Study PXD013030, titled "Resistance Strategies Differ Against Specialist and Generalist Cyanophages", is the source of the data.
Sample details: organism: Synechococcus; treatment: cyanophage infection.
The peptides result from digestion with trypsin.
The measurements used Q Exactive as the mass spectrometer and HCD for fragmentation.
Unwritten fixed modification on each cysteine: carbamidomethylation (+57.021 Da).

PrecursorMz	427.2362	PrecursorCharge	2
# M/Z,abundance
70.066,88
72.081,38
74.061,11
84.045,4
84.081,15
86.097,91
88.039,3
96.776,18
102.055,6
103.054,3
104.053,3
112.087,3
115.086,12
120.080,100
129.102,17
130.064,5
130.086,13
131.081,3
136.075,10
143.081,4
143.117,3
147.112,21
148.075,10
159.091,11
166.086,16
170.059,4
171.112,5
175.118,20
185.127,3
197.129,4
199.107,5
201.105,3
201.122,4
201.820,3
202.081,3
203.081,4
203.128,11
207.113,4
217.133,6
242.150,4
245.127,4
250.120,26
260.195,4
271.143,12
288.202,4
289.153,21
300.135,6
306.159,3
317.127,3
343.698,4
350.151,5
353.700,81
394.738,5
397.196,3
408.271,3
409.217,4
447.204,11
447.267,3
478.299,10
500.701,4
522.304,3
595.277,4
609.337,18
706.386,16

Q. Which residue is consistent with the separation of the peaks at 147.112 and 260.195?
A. The residue matching the gap of 113.083 is leucine or isoleucine (L/I), residue mass 113.084.

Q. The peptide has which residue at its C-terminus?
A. Lysine (K).

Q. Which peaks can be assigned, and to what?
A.
147.112 y1 +K
260.195 y2 +I
478.299 y4 +AF
609.337 y5 +M
706.386 y6 +P
353.700 y6 2+
245.127 b2 +FP
447.204 b4 +MA
129.102 y1-H2O
130.086 y1-NH3
217.133 a2
300.135 int(PMA)
350.151 int(MAF)
70.066 P immonium
84.081 K-NH3 immonium
86.097 L/I immonium
104.053 M immonium
120.080 F immonium

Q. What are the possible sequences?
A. FPMAFIK [confident, 99%]

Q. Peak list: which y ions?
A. y1, y2, y4, y5 and y6.